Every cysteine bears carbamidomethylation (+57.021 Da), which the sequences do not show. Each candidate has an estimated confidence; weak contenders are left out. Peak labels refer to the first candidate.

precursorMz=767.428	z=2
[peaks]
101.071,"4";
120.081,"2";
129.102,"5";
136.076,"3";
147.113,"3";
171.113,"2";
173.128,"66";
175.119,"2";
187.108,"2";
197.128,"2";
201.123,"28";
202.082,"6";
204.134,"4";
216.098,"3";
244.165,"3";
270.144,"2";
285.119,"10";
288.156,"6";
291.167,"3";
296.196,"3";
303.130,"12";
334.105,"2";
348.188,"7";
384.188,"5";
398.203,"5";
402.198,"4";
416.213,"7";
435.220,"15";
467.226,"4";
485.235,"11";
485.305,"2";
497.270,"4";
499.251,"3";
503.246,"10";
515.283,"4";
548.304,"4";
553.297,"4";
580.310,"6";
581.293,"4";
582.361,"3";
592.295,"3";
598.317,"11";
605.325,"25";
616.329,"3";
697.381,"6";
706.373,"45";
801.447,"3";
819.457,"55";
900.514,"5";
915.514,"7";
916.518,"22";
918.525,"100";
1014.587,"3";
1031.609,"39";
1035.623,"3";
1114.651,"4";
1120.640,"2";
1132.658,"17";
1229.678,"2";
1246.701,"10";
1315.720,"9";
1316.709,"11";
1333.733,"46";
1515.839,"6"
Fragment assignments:
ion	m/z
y1	147.11
y6	706.37
y7	819.46
y8	918.53
b5	416.21
b7	616.33
b10	915.51
b11	1014.59
y1-H2O	129.10
y4-NH3	503.25
y7-H2O	801.45
y8-H2O	900.51
b5-H2O	398.20
b7-H2O	598.32
b8-H2O	697.38
a2	101.07
int. ISS-H2O	270.14
int. ISS	288.16
Peptide: GAISSLSVLSVRGCK
Confidence: more likely than not
Measured neutral mass: 1532.841 Da

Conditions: Organism(s): Nicotiana benthamiana. Experimental condition: material: leaf nuclear fractions and isolated Cajal bodies; extract: fluorescence-activated sorted nuclei and particles, crosslink reversed; method: label-free, Orbitrap Exploris 480, top20 HCD; pooled peak list. Enzyme: trypsin. Fragment peaks have been charge-reduced to 1+ wherever their charge could be determined.